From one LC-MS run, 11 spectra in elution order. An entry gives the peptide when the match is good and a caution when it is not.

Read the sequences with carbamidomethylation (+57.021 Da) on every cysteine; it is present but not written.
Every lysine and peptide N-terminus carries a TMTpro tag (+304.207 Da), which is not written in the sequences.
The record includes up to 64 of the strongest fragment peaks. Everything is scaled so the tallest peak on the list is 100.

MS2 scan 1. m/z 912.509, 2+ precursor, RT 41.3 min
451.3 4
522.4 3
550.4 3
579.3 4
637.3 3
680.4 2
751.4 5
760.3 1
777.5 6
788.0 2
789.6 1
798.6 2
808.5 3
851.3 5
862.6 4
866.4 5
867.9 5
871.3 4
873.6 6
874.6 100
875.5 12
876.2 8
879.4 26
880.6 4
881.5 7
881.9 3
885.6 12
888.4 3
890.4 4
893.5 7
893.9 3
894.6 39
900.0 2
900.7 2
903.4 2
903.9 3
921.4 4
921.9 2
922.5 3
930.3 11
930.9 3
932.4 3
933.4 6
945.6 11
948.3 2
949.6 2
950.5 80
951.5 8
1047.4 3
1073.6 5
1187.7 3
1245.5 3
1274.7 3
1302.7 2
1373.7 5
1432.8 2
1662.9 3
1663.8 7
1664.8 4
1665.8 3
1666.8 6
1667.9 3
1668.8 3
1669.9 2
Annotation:
579.3: y3 +GAK
680.4: y4 +T
777.5: y5 +P
874.6: y6 +P
945.6: y7 +A
1073.6: y9 +GA
1187.7: y10 +N
1274.7: y11 +S
1432.8: y13 +SA
550.4: b3 +SSA
637.3: b4 +S
751.4: b5 +N
808.5: b6 +G
879.4: b7 +A
950.5: b8 +A
1047.4: b9 +P
1245.5: b11 +PT
1302.7: b12 +G
1373.7: b13 +A
932.4: b8-H2O
933.4: b8-NH3
875.5: y6 iso1
880.6: b7 iso1
951.5: b8 iso1
Proposed sequence: SSASNGAAPPTGAK (prob. 99%)
Share of listed intensity explained: 61%; Taxon: Streptomyces formicae; Observed mass: 1823.003 Da; Stretches of unproven order: S2-A3

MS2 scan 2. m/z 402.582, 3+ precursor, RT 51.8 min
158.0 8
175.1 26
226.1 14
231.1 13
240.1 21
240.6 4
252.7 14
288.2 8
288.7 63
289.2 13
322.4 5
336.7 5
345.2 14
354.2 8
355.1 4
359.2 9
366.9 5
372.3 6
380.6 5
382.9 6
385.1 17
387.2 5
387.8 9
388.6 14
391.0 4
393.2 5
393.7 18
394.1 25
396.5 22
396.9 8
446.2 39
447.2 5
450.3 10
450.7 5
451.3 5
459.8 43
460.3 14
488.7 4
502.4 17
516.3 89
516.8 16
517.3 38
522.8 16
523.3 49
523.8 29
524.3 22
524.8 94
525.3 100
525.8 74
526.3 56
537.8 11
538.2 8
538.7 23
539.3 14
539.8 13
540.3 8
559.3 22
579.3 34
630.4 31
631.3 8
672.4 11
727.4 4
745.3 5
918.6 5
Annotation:
175.1: y1 +R
288.2: y2 +L
359.2: y3 +A
446.2: y4 +S
630.4: y6 +LA
745.3: y7 +D
231.1: b1++ +R
288.7: b2++ +D
345.2: b3++ +L
918.6: b6 +ASA
459.8: b6++
516.3: b7++ +L
158.0: y1-NH3
727.4: y7-H2O
559.3: b2-NH3
672.4: b3-NH3
450.7: b6-H2O++
396.9: prec-H2O+++
447.2: y4 iso1
631.3: y6 iso1
Proposed sequence: RDLASALR (prob. 99%)
Share of listed intensity explained: 32%; Observed mass: 1204.724 Da; Stretches of unproven order: none

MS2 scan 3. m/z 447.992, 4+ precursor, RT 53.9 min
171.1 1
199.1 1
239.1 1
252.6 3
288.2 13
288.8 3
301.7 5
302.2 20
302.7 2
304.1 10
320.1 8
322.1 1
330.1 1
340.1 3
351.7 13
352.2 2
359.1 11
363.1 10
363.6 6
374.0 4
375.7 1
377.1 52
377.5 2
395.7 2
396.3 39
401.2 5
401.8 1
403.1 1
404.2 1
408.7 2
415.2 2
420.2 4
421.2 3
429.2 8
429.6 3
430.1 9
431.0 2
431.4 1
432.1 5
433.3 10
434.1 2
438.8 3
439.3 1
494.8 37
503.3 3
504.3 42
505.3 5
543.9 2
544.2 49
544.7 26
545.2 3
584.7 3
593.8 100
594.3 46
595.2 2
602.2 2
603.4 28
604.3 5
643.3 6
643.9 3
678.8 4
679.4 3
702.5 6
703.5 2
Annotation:
494.8: y8++
544.2: y9++ +V
593.8: y10++ +V
396.3: y10+++
678.8: y12++ +AV
433.3: b1 +Q
504.3: b2 +A
603.4: b3 +V
302.2: b3++
702.5: b4 +V
351.7: b4++
434.1: b1 iso1
505.3: b2 iso1
604.3: b3 iso1
703.5: b4 iso1
Proposed sequence: QAVVVFDHGYHGR (prob. 99%)
Share of listed intensity explained: 55%; Observed mass: 1787.939 Da; Stretches of unproven order: F6-R13

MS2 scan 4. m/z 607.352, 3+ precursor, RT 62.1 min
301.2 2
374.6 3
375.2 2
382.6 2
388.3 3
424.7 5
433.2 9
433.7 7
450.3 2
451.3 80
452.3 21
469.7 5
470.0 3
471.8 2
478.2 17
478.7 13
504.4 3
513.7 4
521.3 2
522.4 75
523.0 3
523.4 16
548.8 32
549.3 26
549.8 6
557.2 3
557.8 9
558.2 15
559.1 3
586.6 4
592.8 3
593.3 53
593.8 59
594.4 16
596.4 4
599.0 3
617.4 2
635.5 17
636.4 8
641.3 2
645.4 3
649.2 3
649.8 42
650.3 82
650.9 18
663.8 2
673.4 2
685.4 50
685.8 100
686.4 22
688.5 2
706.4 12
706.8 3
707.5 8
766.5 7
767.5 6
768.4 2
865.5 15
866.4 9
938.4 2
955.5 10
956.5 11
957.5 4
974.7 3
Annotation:
451.3: y1 +K
522.4: y2 +A
635.5: y3 +L
706.4: y4 +A
471.8: b6++
558.2: b8++ +TA
593.8: b9++ +A
650.3: b10++ +L
685.8: b11++ +A
433.2: y1-H2O
504.4: y2-H2O
688.5: y4-H2O
548.8: b8-H2O++
452.3: y1 iso1
636.4: y3 iso1
Proposed sequence: EPNPEATAALAK (prob. 90%)
Share of listed intensity explained: 54%; Taxon: Streptomyces formicae; Observed mass: 1819.034 Da; Stretches of unproven order: E1-A6, T7-A8

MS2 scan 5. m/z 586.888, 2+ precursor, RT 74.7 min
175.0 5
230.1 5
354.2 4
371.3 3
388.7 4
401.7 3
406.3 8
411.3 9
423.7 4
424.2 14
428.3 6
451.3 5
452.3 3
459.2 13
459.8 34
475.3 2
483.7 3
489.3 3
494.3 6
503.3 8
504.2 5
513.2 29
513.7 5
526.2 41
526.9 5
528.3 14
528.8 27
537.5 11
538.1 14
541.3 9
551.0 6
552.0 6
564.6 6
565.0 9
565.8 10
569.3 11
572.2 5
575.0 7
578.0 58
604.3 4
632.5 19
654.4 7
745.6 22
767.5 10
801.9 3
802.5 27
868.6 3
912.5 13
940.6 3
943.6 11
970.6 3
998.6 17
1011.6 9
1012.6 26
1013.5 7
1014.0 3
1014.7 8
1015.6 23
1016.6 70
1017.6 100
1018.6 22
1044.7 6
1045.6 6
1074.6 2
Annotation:
175.0: y1 +R
371.3: y3 +PV
428.3: y4 +G
541.3: y5 +L
654.4: y6 +L
767.5: y7 +L
406.3: b1 +T
632.5: b3 +LL
745.6: b4 +L
802.5: b5 +G
998.6: b7 +PV
354.2: y3-NH3
411.3: y4-NH3
970.6: a7
578.0: prec-H2O++
Proposed sequence: TLLLGPVR (prob. 99%)
Share of listed intensity explained: 25%; Taxon: Streptomyces formicae; Observed mass: 1171.761 Da; Stretches of unproven order: P6-V7

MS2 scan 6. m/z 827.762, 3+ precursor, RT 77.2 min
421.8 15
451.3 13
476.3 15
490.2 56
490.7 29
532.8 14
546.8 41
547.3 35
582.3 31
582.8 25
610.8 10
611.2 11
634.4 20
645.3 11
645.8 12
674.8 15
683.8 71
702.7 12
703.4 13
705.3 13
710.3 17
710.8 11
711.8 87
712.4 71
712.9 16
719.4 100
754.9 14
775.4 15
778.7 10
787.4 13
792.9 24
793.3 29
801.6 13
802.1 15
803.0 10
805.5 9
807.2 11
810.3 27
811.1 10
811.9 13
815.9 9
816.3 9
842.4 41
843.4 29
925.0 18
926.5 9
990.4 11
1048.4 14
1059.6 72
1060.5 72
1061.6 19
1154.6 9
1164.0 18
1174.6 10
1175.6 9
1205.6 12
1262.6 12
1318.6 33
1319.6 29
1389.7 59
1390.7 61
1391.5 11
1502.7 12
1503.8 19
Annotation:
1059.6: y9
1174.6: y10 +D
1318.6: y12 +GS
1389.7: y13 +A
1502.7: y14 +I
634.4: b3 +EAE
705.3: b4 +A
842.4: b5 +H
421.8: b5++
490.2: b6++ +H
546.8: b7++ +I
582.3: b8++ +A
711.8: b11++ +GSD
926.5: b15++
990.4: b16++ +E
1154.6: b19++ +DLV
645.3: b10-H2O++
1175.6: y10 iso1
1319.6: y12 iso1
1390.7: y13 iso1
Proposed sequence: EAEAHHIAGSDPFAIEDLVR (prob. 99%)
Share of listed intensity explained: 40%; Taxon: Streptomyces formicae; Observed mass: 2480.264 Da; Stretches of unproven order: E1-E3, G9-S10, P12-I15, D17-V19

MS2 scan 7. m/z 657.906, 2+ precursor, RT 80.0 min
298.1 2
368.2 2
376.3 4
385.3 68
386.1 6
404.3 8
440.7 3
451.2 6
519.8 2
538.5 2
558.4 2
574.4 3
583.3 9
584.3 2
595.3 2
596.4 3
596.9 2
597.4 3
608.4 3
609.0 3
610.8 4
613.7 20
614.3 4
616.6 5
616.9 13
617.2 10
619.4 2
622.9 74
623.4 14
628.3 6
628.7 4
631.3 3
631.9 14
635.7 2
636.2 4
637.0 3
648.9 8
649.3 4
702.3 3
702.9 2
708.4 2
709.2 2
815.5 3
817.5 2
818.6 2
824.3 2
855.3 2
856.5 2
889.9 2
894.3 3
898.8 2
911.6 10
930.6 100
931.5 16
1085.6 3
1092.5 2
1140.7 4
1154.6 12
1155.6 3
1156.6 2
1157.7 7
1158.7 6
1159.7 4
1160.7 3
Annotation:
385.3: y3 +PLR
911.6: y9
404.3: b1 +V
815.5: b6
930.6: b7 +D
1140.7: b9 +PL
368.2: y3-NH3
595.3: y5-H2O
596.4: y5-NH3
376.3: a1
386.1: y3 iso1
931.5: b7 iso1
Proposed sequence: VGGLAIDPLR (prob. 99%)
Share of listed intensity explained: 43%; Taxon: Streptomyces formicae; Observed mass: 1313.797 Da; Stretches of unproven order: G2-I6, P8-L9

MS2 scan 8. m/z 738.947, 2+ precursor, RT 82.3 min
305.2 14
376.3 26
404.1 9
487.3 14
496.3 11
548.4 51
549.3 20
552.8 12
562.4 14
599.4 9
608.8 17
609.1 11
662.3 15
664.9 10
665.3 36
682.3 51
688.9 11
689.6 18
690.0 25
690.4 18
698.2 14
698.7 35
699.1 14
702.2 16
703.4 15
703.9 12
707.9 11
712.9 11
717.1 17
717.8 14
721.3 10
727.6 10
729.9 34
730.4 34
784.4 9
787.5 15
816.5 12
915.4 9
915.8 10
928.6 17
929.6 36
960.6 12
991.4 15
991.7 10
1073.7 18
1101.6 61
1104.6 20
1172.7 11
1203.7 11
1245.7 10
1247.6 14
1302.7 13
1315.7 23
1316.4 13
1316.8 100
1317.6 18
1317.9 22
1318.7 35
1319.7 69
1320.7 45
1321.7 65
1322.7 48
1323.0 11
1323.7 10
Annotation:
599.4: y5
787.5: y7 +ST
915.4: y8 +Q
1101.6: y9 +W
376.3: b1 +A
562.4: b2 +W
690.4: b3 +Q
991.4: b6 +STL
1104.6: b7 +L
1203.7: b8 +V
1302.7: b9 +V
662.3: a3
730.4: prec-H2O++
Proposed sequence: AWQSTLLVVR (prob. 99%)
Share of listed intensity explained: 18%; Taxon: Streptomyces formicae; Observed mass: 1475.879 Da; Stretches of unproven order: S4-T5

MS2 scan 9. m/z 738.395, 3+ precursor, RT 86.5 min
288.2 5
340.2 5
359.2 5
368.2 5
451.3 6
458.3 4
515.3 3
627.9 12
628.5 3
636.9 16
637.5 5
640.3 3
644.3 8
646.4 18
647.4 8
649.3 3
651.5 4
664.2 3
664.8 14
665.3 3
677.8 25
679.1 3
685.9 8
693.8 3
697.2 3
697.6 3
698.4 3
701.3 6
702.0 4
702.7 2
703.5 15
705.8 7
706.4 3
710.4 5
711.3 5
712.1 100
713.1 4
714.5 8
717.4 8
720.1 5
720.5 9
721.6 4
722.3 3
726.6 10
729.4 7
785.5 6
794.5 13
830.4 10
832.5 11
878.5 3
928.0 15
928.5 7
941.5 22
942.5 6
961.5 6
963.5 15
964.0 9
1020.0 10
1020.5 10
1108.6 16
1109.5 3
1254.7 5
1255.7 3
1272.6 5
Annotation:
288.2: y2 +LR
359.2: y3 +A
458.3: y4 +V
714.5: y6 +QQ
785.5: y7 +A
1272.6: y12
636.9: y12++
710.4: y13++ +F
794.5: b5
941.5: b6 +F
878.5: b14++
928.0: b15++ +V
963.5: b16++ +A
1020.0: b17++ +L
627.9: y12-H2O++
942.5: b6 iso1
Proposed sequence: EAAAFFPTGTMAQQVALR (prob. 90%)
Share of listed intensity explained: 27%; Taxon: Streptomyces formicae; Observed mass: 2212.163 Da; Stretches of unproven order: E1-F5, P7-M11

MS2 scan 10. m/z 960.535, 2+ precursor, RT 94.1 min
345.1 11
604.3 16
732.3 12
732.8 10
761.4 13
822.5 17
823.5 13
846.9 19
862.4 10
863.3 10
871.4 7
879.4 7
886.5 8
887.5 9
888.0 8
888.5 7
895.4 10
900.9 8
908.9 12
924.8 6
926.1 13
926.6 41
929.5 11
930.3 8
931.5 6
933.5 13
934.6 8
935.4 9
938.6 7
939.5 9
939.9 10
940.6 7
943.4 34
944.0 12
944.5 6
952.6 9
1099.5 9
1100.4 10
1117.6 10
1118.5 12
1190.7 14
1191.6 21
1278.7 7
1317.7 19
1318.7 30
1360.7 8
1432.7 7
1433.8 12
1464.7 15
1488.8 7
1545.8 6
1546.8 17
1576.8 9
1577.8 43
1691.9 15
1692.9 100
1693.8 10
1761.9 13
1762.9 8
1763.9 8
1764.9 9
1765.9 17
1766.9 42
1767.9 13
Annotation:
886.5: y8
604.3: b3 +ALD
1099.5: y10-NH3
887.5: b6-H2O
Proposed sequence: ALDTVTEAEVEALVR (prob. 60%)
Observed mass: 1919.055 Da

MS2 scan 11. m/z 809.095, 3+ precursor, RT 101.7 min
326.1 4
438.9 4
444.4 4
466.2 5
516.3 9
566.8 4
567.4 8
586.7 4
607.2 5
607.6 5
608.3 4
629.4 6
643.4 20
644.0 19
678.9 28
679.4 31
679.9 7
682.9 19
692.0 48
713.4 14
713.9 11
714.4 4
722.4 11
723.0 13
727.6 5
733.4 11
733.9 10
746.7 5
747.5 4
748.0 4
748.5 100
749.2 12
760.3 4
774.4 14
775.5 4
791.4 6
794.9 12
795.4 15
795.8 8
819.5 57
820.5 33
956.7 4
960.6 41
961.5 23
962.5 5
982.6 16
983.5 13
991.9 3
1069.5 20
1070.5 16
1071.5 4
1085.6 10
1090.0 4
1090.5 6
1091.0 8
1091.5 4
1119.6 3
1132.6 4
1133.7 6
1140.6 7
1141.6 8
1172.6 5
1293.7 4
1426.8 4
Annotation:
444.4: y4
722.4: y6 +DY
819.5: y7 +P
982.6: y8 +Y
1069.5: y9 +S
1140.6: y10 +A
733.4: y13++ +PDL
774.4: b4
960.6: b5 +W
1172.6: b7 +PD
643.4: b8++ +L
678.9: b9++ +A
1426.8: b10-NH3
713.4: b10-H2O++
794.9: b11-H2O++
775.5: b4 iso1
820.5: y7 iso1
961.5: b5 iso1
1070.5: y9 iso1
Proposed sequence: LQLDWPDLASYPDYGLVR (prob. 99%)
Share of listed intensity explained: 42%; Taxon: Streptomyces formicae; Observed mass: 2424.263 Da; Stretches of unproven order: L1-D4, P6-D7, D13-Y14, G15-R18

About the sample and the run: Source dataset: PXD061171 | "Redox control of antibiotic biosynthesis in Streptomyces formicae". Source species: Streptomyces formicae. The digest was prepared with trypsin. The instrument in this experiment was Orbitrap Eclipse; ions were fragmented by CID. MS2 resolution: low (0.5 m/z tolerance).